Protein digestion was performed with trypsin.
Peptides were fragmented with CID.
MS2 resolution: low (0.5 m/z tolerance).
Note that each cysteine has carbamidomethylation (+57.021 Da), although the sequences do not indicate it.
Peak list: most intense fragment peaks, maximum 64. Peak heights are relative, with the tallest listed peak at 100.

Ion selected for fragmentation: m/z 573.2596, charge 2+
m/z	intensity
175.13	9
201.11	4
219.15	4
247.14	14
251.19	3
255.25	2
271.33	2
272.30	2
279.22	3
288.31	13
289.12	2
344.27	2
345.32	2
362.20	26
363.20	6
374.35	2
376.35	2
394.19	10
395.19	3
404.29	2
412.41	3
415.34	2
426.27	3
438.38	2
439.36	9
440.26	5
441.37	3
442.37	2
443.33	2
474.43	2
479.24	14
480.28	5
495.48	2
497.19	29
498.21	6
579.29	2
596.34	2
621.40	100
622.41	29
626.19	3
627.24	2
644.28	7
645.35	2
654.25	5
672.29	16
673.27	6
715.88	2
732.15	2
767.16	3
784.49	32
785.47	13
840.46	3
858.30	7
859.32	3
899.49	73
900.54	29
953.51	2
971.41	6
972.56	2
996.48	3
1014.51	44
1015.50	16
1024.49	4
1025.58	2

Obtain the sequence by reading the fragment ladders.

Precursor m/z 573.2596, charge 2+, neutral mass 1144.505 Da.

y ladder from the C-terminus, baseline water + proton = 19.018:
y1 175.13: +156.11 = R
y2 288.31: +113.18 = L/I
y4 621.40: +333.09 = a gap that may be F + W, or M(+15.99) + W (this step gives no order)
y5 784.49: +163.09 = Y
y6 899.49: +115.00 = D
y7 1014.51: +115.02 = D
Gap between the last y ion and the whole peptide (MH+): 131.00 = M

From a start of one proton (1.007), the b ions read from the N-terminal end:
b2 247.14: +246.13 = a gap that may be D + M, or F + V, or M(+15.99) + V (this step gives no order)
b3 362.20: +115.06 = D
b5 672.29: +310.09 = a gap that may be F + Y, or M(+15.99) + Y (this step gives no order)
b6 858.30: +186.01 = W
b7 971.41: +113.11 = L/I
Subtract the last b ion from the whole peptide (MH+, less water): 156.09 = R

The complement of y 621.40 lies 147.17 from b 672.29: F

The matched sequence, MDDYFWLR, has a theoretical mass of 1144.501 Da. Caveat: nothing in these steps tells L from I.

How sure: confident
Matched peaks: 175.13 = y1; 288.31 = y2; 621.40 = y4; 784.49 = y5; 899.49 = y6; 1014.51 = y7; 247.14 = b2; 362.20 = b3; 672.29 = b5; 858.30 = b6; 971.41 = b7; 996.48 = y7-18; 344.27 = b3-18; 654.25 = b5-18; 840.46 = b6-18; 219.15 = a2; 497.19 = a4; 644.28 = a5; 363.20 = b3 iso1; 622.41 = y4 iso1; 673.27 = b5 iso1; 785.47 = y5 iso1; 859.32 = b6 iso1; 900.54 = y6 iso1; 972.56 = b7 iso1; 1015.50 = y7 iso1